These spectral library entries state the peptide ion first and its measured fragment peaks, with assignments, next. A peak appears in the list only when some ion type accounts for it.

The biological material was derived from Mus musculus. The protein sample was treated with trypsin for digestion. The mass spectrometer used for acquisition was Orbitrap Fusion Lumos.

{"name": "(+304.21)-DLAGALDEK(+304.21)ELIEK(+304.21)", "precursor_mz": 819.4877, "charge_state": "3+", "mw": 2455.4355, "mz": [305.216, 420.242, 451.323, 533.331, 562.353, 580.367, 604.364, 661.391, 691.403, 693.448, 704.430, 732.421, 806.538, 825.963, 845.512, 935.578, 939.056, 960.535, 1089.575], "intensity": [0.66, 1.00, 0.86, 0.28, 0.17, 0.60, 0.36, 0.35, 0.11, 0.26, 0.12, 0.38, 0.23, 0.22, 0.12, 0.16, 0.10, 0.42, 0.20], "assignment": ["tag ion", "b(1)", "y(1)", "b(2)", "y(2)-H2O", "y(2)", "b(3)", "b(4)", "int. EK(+304.21)E", "y(3)", "a(5)", "b(5)", "y(4)", "b(10)++", "b(6)", "y(5)", "b(12)++", "b(7)", "b(8)"]}
Est. probability: 0.99

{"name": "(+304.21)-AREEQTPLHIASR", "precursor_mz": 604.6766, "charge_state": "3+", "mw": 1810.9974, "mz": [102.056, 110.072, 112.087, 158.093, 175.120, 223.157, 245.126, 251.153, 262.153, 292.170, 333.189, 348.205, 395.725, 446.275, 459.752, 510.276, 515.328, 583.332, 599.002, 615.347, 644.378, 683.877, 696.417, 773.420, 793.471, 894.522, 1022.574, 1151.627, 1201.690, 1229.692, 1280.654], "intensity": [0.08, 1.00, 0.08, 0.07, 0.37, 0.09, 0.07, 0.10, 0.10, 0.10, 0.16, 0.07, 0.08, 0.20, 0.06, 0.07, 0.06, 0.24, 0.07, 0.47, 0.10, 0.16, 0.10, 0.11, 0.55, 0.12, 0.12, 0.11, 0.08, 0.10, 0.10], "assignment": ["E immonium", "H immonium", "R-NH3 immonium", "y(1)-NH3", "y(1)", "int. LH-CO", "y(2)-NH3", "int. LH", "y(2)", "y(5)++", "y(3)", "int. PLH", "b(4)++", "y(4)", "b(5)++", "b(6)++", "b(2)-NH3", "y(5)", "precursor-NH3+++", "b(8)++", "b(3)-NH3", "b(9)++", "y(6)", "b(4)-NH3", "y(7)", "y(8)", "y(9)", "y(10)", "a(8)", "b(8)", "y(11)"]}
Est. probability: 0.99